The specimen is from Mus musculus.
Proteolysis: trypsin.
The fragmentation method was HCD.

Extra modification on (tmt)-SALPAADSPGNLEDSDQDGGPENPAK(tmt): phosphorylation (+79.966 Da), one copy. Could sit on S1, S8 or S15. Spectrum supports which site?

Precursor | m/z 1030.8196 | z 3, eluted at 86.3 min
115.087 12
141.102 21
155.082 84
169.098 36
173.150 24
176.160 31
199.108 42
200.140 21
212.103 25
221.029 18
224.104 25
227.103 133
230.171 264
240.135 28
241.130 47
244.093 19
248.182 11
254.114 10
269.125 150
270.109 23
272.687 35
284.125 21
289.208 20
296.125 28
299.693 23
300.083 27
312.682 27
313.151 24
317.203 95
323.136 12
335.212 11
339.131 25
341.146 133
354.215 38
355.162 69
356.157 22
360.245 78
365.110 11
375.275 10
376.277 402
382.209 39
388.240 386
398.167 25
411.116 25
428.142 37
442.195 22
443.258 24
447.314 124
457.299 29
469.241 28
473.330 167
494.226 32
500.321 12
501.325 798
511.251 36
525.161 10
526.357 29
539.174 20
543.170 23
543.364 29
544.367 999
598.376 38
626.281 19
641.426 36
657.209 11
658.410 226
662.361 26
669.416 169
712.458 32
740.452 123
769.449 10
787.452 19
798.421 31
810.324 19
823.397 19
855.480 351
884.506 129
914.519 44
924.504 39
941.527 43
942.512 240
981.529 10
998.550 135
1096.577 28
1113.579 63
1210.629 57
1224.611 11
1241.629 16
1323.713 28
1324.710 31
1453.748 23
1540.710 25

The modification is placed on S15, which gives (tmt)-SALPAADSPGNLEDS(ph)DQDGGPENPAK(tmt). b8 at 942.512, b10 at 1096.577 and b11 at 1210.629: consistent with S15, not with S8. S15 accounts for b2 at 388.240, b3 at 501.325 and b7 at 855.480, which S1 cannot do.

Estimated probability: 99%
Fragment ions:
- y1, 376.277
- y2, 447.314
- y3, 544.367
- y3²⁺, 272.687
- y4, 658.410
- y5, 787.452
- y6, 884.506
- y7, 941.527
- y8, 998.550
- y9, 1113.579
- y10, 1241.629
- b1, 317.203
- b2, 388.240
- b3, 501.325
- b4, 598.376
- b5, 669.416
- b6, 740.452
- b7, 855.480
- b8, 942.512
- b10, 1096.577
- b11, 1210.629
- b12, 1323.713
- y3-H2O, 526.357
- y5-H2O, 769.449
- y8-NH3, 981.529
- y10-NH3, 1224.611
- y13-H3PO4, 1540.710
- b8-H2O, 924.504
- a1, 289.208
- a2, 360.245
- a3, 473.330
- a6, 712.458
- a8, 914.519
- PA-CO internal, 141.102
- PG internal, 155.082
- PA internal, 169.098
- PE-CO internal, 199.108
- NP internal, 212.103
- PE internal, 227.103
- PAA internal, 240.135
- DQ internal, 244.093
- PGN internal, 269.125
- GPE internal, 284.125
- PEN-H2O internal, 323.136
- PEN internal, 341.146
- PAAD internal, 355.162
- SPGN internal, 356.157
- PGNL internal, 382.209
- GPEN internal, 398.167
- PAADS internal, 442.195
- PGNLE internal, 511.251
- LEDS(ph) internal, 525.161
- PGNLED internal, 626.281
- whole tag, 230.171
- b12+i, 1324.710